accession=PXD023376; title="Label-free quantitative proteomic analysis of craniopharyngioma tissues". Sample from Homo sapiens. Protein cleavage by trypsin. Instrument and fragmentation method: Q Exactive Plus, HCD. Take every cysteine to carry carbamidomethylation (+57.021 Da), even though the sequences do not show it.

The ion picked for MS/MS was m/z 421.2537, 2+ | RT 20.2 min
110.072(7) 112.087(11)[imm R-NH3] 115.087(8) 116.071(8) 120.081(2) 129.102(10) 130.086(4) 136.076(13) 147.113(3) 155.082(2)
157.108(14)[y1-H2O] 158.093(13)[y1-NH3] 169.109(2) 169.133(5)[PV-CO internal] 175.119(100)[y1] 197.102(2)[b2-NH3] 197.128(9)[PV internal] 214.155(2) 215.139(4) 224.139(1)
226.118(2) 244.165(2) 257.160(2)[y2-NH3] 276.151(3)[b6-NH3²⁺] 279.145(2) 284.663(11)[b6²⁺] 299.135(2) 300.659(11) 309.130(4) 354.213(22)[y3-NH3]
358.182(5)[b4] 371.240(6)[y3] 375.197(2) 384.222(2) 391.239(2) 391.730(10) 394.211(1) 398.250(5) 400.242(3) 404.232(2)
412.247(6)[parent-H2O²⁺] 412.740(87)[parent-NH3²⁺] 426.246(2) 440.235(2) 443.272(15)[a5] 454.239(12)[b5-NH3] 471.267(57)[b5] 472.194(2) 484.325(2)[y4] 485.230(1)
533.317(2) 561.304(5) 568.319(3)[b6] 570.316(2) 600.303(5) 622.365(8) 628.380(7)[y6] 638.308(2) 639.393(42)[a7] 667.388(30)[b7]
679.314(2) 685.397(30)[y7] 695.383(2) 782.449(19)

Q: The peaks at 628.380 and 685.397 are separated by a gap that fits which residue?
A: A difference of 57.017 is observed; it matches glycine (G), residue mass 57.021.

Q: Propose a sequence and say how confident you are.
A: RGGSLPVR
ID confidence: 0.99

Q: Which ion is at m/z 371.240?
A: The ion at m/z 371.240 is y3, corresponding to the last 3 residues (PVR), charge 1+.